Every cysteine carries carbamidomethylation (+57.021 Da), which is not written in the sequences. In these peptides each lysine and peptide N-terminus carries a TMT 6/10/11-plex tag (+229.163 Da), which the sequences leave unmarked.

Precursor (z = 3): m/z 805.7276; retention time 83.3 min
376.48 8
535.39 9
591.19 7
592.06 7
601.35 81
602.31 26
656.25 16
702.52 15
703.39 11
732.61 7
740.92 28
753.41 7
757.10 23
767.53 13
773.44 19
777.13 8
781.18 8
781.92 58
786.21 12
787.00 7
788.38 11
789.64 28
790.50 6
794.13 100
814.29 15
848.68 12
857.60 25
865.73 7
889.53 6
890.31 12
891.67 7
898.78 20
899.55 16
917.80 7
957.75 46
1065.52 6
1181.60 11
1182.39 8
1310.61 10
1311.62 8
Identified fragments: y1 +K 376.48 | y3 +PQ 601.35 | y4 +T 702.52 | y5 +S 789.64 | b9 1181.60 | b9^2+ 591.19 | b10 +E 1310.61 | b10^2+ 656.25 | b13^2+ +STQ 814.29 | b14^2+ +S 857.60 | b8-17 1065.52 | b12-18^2+ 740.92 | b14-18^2+ 848.68 | precursor-98^3+ 773.44 | y3 isotope 602.31 | y5 isotope 790.50 | b10 isotope 1311.62
Top candidate: AES(+79.97)PETSAVESTQSTPQK
Reliability: about even
Other possibilities: AESPETS(+79.97)AVESTQSTPQK (less likely); AESPET(+79.97)SAVESTQSTPQK (less likely)
The doubt is over which residue is modified.
Precursor neutral mass: 2414.161 Da

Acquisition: The analysed material came from Mus musculus. Recorded for this sample: material: striatum; treatment: L-DOPA; extract: phosphopeptide enrichment (Fe-NTA). For digestion, trypsin was used. Acquisition details: instrument Orbitrap Fusion, fragmentation CID. Fragment tolerance: 0.5 m/z.